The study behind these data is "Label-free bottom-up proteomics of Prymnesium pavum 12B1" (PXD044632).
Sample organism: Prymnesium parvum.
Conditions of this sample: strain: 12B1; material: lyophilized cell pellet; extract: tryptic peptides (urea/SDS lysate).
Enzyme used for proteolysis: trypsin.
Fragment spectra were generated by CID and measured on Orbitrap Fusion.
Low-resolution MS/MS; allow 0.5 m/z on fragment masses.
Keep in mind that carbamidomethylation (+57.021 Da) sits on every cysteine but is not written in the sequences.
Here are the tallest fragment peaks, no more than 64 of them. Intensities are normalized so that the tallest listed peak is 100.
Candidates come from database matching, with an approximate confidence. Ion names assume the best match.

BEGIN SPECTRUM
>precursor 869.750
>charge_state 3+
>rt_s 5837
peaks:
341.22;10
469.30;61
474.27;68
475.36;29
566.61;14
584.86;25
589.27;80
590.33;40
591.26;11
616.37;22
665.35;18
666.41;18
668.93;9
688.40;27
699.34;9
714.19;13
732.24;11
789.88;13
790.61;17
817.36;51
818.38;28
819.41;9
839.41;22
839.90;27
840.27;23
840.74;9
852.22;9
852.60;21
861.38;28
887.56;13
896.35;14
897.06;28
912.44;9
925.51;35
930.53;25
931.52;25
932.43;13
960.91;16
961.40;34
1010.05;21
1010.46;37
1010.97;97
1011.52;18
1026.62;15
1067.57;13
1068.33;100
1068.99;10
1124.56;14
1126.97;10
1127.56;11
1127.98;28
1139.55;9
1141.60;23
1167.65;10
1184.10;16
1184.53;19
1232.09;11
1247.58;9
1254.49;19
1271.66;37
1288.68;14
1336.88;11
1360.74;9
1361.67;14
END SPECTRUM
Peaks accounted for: [(474.27, "y4"), (475.36, "y4 13C"), (589.27, "y5"), (590.33, "y5 13C"), (665.35, "b5"), (688.40, "y6"), (789.88, "b14(2+)"), (817.36, "y7"), (818.38, "y7 13C"), (839.41, "b15(2+)"), (912.44, "y8-18"), (930.53, "y8"), (1010.46, "b18(2+)"), (1067.57, "b19(2+)"), (1127.56, "y10-17"), (1247.58, "b11"), (1360.74, "y12")]
ID: RM(+15.99)DFVPEVSAVDTDVIEVDPETK (prob. 90%)
Elemental formula: C112H179N27O42S | Calculated monoisotopic mass: 2606.2422 Da | Bonds covered: 8 of 22 | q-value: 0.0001 | Protein match: 40S ribosomal protein S17 (AB1Y20_008200, A0AB34IVW9) | Position in protein: 127-149 | Observed mass: 2606.228 Da | Order not shown by the fragments: R1-V5, P6-V11, D12-D14, P20-K23